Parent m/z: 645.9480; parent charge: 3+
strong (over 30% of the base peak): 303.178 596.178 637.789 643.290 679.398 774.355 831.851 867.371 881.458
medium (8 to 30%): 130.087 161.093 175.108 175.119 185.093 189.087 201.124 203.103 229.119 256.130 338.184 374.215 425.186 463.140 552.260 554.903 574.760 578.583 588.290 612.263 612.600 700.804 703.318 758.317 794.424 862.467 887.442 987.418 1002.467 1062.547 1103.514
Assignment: TTAFDDHLADC(+57.02)DRN(+0.98)GAR 98%
Mods: carbamidomethylation on C11 and deamidation on N14
Elemental formula: C77H118N26O31S
Calculated monoisotopic mass: 1934.8177 Da
Error: +2.3 ppm
Matched intensity: 43%
Cleavages seen: 10 of 16
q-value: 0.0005
From protein: Probable arylesterase protein (RHE_CH01936, Q2K8W4)
Measured neutral mass: 1934.822 Da
Residues the ladder does not order: L8-D10, C11-N14, G15-A16
Assigned peaks:
m/z 175.119: y1+
m/z 303.178: y3+
m/z 425.186: y7++
m/z 574.760: y10++
m/z 643.290: y11++
m/z 700.804: y12++
m/z 758.317: y13++
m/z 831.851: y14++
m/z 554.903: y14+++
m/z 867.371: y15++
m/z 578.583: y15+++
m/z 612.263: y16+++
m/z 203.103: b2+
m/z 185.093: b2-H2O+
m/z 256.130: b3-H2O+
m/z 175.108: a2+
m/z 612.600: y16+++ 13C

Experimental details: Sample: Rhizobium etli CFN 42. Conditions of this sample: strain: CFN42; material: free-living cells; setting: free-living culture; time: 6 h growth; medium: minimal medium with ammonium chloride and succinate. Enzymatic digestion was performed using trypsin. MS/MS on LTQ, fragmentation by HCD.